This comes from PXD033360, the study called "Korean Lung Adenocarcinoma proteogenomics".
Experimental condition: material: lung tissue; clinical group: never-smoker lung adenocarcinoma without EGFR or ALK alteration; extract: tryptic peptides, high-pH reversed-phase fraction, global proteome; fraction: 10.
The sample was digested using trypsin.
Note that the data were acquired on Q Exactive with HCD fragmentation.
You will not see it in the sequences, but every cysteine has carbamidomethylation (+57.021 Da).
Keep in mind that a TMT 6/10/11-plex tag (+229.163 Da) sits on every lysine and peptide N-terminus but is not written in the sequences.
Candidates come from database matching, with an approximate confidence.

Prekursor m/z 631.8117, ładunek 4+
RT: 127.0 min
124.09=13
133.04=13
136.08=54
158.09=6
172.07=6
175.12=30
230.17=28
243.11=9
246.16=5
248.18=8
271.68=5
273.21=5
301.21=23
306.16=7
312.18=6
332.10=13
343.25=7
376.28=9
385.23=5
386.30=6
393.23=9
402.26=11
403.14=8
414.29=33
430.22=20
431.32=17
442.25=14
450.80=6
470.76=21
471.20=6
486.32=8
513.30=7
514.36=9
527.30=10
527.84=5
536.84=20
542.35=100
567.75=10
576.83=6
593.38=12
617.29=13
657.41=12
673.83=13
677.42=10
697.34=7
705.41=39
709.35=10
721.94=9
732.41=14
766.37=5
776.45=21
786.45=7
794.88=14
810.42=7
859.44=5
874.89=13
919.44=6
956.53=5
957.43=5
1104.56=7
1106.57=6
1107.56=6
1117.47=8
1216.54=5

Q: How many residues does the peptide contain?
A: Residues: 20.

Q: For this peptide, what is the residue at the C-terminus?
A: Arginine, written R.

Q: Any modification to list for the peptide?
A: No reportable modification.

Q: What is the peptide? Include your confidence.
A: ALQYACGNALVCDNVEDARR, 99%

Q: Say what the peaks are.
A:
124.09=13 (none)
133.04=13 (Imm-C(cam))
136.08=54 (Imm-Y)
158.09=6 (y1-NH3)
172.07=6 (GN internal)
175.12=30 (y1)
230.17=28 (tag ion)
243.11=9 (GNA internal)
246.16=5 (none)
248.18=8 (none)
271.68=5 (none)
273.21=5 (a1)
301.21=23 (b1)
306.16=7 (none)
312.18=6 (none)
332.10=13 (CGN internal)
343.25=7 (none)
376.28=9 (none)
385.23=5 (y3-NH3)
386.30=6 (a2)
393.23=9 (none)
402.26=11 (y3)
403.14=8 (ACGN internal)
414.29=33 (b2)
430.22=20 (y7^2)
431.32=17 (none)
442.25=14 (none)
450.80=6 (none)
470.76=21 (none)
471.20=6 (none)
486.32=8 (none)
513.30=7 (none)
514.36=9 (a3)
527.30=10 (none)
527.84=5 (none)
536.84=20 (none)
542.35=100 (b3)
567.75=10 (y9^2)
576.83=6 (none)
593.38=12 (none)
617.29=13 (y10^2)
657.41=12 (none)
673.83=13 (y11^2)
677.42=10 (a4)
697.34=7 (none)
705.41=39 (b4)
709.35=10 (y12^2)
721.94=9 (none)
732.41=14 (none)
766.37=5 (y13^2)
776.45=21 (b5)
786.45=7 (none)
794.88=14 (y14^2)
810.42=7 (none)
859.44=5 (y7)
874.89=13 (y15^2)
919.44=6 (none)
956.53=5 (none)
957.43=5 (y8-NH3)
1104.56=7 (none)
1106.57=6 (none)
1107.56=6 (none)
1117.47=8 (y9-NH3)
1216.54=5 (y10-NH3)

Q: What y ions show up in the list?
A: y1, y3, y7, y9, y10, y11, y12, y13, y14 and y15.

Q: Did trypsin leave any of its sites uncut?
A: Yes, 1: after R19.

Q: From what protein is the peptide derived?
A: Structural maintenance of chromosomes protein 1A (SMC1A, Q14683), residues 608 to 627.

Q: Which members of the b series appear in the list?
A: b1, b2, b3, b4 and b5.